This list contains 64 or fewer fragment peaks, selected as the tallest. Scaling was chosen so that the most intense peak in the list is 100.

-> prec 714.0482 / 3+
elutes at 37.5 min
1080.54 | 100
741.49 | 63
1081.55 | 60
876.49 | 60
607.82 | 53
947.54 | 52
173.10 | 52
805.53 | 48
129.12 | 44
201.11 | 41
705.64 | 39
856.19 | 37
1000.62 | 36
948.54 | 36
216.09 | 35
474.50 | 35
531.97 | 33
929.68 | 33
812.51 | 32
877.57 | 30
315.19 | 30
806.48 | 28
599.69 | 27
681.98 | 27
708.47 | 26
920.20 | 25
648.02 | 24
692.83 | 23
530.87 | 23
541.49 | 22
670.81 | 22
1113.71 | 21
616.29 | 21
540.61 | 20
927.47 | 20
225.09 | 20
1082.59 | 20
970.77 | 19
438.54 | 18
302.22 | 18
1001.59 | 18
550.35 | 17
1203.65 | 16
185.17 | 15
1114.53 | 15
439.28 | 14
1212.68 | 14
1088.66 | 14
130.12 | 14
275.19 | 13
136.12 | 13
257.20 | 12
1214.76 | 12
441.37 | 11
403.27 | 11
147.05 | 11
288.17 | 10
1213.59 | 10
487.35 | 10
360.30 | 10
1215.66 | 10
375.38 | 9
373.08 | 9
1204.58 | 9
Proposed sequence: SLTYKESGVDIAAGNM[Oxidation]LVKK
Confidence: 90%
Next best: none close
Mods: oxidation on M16 | Elemental formula: C93H158N24O31S | Calculated monoisotopic mass: 2139.1246 Da | Precursor mass error: -0.8 ppm | Intensity explained: 48% | Bonds covered: 9 of 19 | Organism: Homo sapiens | Residues the ladder does not order: S1-L2, Y4-D10, G14-M16, L17-V18
What each peak is:
y1 +K 147.05
y2 +K 275.19
y4 +LV 487.35
y7 +GNM[Oxidation] 805.53
y7^2 403.27
y8 +A 876.49
y9 +A 947.54
y9^2 474.50
y10^2 +I 530.87
y17^2 920.20
y18^2 +T 970.77
b2 +SL 201.11
b3 +T 302.22
b10 1080.54
y1-H2O 129.12
y2-H2O 257.20
y5-H2O 616.29
b10-H2O^2 531.97
a2 173.10
immonium Y 136.12
y7 isotope 806.48
y8 isotope 877.57
y9 isotope 948.54
b10 isotope 1081.55

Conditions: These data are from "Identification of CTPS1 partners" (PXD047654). In terms of species, the sample is from Homo sapiens. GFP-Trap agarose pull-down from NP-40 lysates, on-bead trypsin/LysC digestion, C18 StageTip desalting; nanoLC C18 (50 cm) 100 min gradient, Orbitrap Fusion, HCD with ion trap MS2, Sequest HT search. Sample conditions: strain: HEK293T; material: cells; extract: GFP-Trap immunoprecipitate, on-bead tryptic digest. Protease: trypsin. MS2 spectra: HCD, acquired on Orbitrap Fusion. Low-resolution MS/MS; allow 0.5 m/z on fragment masses.